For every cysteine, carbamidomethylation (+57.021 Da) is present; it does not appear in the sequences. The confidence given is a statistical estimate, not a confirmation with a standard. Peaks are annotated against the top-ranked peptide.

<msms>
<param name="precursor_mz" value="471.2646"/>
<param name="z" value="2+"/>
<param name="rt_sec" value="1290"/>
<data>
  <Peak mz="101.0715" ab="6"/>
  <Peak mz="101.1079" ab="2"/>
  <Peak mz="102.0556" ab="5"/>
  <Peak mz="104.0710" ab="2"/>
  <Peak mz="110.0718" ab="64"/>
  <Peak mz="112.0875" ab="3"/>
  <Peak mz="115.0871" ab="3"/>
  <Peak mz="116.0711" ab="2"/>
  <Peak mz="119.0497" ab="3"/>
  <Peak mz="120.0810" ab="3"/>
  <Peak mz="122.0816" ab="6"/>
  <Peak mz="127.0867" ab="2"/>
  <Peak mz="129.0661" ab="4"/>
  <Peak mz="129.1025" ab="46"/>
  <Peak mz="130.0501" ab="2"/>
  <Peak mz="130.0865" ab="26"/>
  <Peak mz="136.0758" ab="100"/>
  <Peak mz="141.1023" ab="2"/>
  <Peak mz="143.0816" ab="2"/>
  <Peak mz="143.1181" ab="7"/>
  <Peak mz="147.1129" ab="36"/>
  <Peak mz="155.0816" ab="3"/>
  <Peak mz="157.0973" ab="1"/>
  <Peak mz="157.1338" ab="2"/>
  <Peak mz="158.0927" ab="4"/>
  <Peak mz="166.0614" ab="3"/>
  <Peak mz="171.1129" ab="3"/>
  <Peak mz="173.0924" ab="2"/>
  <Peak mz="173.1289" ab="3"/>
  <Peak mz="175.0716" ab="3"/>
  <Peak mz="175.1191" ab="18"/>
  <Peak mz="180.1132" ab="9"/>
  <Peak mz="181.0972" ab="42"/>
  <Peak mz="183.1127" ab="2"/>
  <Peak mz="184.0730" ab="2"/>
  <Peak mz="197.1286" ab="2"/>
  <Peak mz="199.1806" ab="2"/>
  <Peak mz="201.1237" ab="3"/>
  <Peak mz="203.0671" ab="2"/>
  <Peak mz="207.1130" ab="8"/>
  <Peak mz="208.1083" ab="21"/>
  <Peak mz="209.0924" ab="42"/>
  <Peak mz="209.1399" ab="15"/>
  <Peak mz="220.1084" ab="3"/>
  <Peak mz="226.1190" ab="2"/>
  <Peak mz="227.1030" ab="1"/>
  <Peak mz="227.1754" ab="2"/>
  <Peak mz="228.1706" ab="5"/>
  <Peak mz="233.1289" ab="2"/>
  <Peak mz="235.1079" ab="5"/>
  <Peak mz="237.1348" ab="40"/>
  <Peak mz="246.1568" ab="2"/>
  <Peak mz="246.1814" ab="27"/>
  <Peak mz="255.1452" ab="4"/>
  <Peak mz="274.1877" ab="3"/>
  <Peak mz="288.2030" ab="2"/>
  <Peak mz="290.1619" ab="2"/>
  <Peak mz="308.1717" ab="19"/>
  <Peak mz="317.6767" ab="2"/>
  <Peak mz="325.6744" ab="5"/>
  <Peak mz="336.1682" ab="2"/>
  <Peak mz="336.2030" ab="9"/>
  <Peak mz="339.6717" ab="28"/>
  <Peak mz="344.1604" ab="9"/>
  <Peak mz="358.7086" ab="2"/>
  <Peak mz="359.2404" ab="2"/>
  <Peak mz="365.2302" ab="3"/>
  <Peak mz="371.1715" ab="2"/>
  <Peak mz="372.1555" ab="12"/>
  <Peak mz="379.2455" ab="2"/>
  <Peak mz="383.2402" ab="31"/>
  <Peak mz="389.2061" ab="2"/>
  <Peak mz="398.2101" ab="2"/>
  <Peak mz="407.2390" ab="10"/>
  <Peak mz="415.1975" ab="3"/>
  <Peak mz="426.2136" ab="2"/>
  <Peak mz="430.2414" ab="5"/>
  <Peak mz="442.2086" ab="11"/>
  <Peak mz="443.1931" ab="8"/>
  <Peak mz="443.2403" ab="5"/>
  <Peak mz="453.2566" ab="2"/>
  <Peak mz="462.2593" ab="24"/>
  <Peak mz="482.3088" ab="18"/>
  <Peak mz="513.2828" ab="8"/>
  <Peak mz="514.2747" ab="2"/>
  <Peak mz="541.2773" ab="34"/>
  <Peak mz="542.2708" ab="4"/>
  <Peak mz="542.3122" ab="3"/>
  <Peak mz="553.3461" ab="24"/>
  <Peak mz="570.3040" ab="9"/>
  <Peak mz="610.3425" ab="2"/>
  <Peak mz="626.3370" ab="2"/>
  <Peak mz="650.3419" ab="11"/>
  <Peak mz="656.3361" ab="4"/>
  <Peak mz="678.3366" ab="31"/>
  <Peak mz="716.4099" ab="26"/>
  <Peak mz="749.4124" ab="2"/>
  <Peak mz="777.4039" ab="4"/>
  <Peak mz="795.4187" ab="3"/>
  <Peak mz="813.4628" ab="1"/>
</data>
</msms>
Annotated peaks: y1 (147.11) | y2 (246.18) | y3 (383.24) | y4 (482.31) | y5 (553.35) | y6 (716.41) | y6++ (358.71) | y7 (813.46) | y7++ (407.24) | b2 (226.12) | b7 (795.42) | b7++ (398.21) | y1-H2O (129.10) | y1-NH3 (130.09) | y2-H2O (228.17) | y3-H2O (365.23) | b2-H2O (208.11) | b2-NH3 (209.09) | b3-H2O (371.17) | b3-NH3 (372.16) | b4-H2O (442.21) | b4-NH3 (443.19) | b5-H2O (541.28) | b6-H2O (678.34) | b6-H2O++ (339.67) | b7-H2O (777.40) | b7-H2O++ (389.21) | a1 (101.07) | prec-H2O++ (462.26) | AV-CO internal (143.12) | AV internal (171.11) | YA-CO internal (207.11) | VH-CO internal (209.14) | YA internal (235.11) | VH internal (237.13) | AVH internal (308.17) | VHV internal (336.20) | immonium K (101.11) | immonium H (110.07) | immonium Y (136.08)
Top candidate: QPYAVHVK (0.99)
Elemental formula: C44H68N12O11
Calculated monoisotopic mass: 940.5131 Da
Precursor error: +1.7 ppm
Matched intensity: 75%
Order not shown by the fragments: none

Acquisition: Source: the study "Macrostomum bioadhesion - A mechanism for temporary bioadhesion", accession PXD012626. The sample was sourced from Macrostomum lignano. The sample: strain: DV1. Digestion enzyme: trypsin. Instrument used: Q Exactive. Fragmentation used: HCD.